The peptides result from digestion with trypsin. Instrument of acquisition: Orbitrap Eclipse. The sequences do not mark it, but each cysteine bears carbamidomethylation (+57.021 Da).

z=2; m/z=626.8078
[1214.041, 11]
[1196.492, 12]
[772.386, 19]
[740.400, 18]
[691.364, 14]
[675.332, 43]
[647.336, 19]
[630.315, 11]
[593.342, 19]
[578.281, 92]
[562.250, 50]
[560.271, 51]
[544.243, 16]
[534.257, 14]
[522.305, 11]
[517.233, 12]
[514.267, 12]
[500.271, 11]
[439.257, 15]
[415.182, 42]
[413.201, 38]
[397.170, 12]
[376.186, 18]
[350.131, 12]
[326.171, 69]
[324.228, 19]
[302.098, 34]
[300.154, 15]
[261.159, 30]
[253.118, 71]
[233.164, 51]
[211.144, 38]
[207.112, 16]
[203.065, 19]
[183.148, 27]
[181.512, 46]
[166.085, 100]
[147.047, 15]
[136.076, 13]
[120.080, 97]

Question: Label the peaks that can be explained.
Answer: 166.085 [y1], 253.118 [y2], 578.281 [y5], 691.364 [y6], 261.159 [b2], 376.186 [b3], 562.250 [b5], 675.332 [b6], 772.386 [b7], 350.131 [y3-H2O], 560.271 [y5-H2O], 544.243 [b5-H2O], 233.164 [a2], 534.257 [a5], 647.336 [a6], 183.148 [internal LP-CO], 203.065 [internal DS], 211.144 [internal LP], 300.154 [internal GEL], 302.098 [internal DGE], 324.228 [internal LPL], 326.171 [internal PLD], 413.201 [internal PLDS], 415.182 [internal LDGE], 439.257 [internal LPLD], 120.080 [imm F]

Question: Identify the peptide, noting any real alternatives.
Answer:
1. FLDGELPLDSF (confidence 99%)

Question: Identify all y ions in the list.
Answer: y1, y2, y5 and y6.